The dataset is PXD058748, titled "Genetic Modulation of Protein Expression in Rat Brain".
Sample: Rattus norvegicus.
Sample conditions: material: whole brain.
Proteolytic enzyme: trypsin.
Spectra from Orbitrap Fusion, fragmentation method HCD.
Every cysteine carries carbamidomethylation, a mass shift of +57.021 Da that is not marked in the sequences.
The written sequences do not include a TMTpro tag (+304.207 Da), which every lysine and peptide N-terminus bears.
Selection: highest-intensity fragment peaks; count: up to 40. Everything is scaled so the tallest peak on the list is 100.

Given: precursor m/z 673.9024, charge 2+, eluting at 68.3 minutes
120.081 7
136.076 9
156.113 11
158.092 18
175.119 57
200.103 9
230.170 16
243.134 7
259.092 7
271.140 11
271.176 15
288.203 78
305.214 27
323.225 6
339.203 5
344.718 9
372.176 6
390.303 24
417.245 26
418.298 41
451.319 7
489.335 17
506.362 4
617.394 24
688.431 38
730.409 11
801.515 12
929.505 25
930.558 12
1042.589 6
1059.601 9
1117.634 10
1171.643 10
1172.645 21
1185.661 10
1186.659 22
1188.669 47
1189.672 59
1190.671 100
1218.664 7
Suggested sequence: IAQALEELR
Estimated probability: 99%
Modified residues: only the fixed ones
Formula: C53[13C]7H104N14[15N]2O18
Matched intensity: 56%
Cleavages seen: 8 of 8
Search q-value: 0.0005
Protein: Lamin B2 (Lmnb2, D3ZLC1)
Residues: 252-260
Taxon: Rattus norvegicus
Observed mass: 1345.790 Da
Residues whose order the peaks leave open: none
Peak assignments: y1-NH3+ = 158.092; y1+ = 175.119; int. AQ = 200.103; int. LE = 243.134; int. EE = 259.092; int. AQA = 271.140; y2-NH3+ = 271.176; y2+ = 288.203; cleaved tag = 305.214; int. LEE = 372.176; a1+ = 390.303; y3+ = 417.245; b1+ = 418.298; b2+ = 489.335; b3+ = 617.394; b4+ = 688.431; y6+ = 730.409; b5+ = 801.515; y8+ = 929.505; b6+ = 930.558; b7+ = 1059.601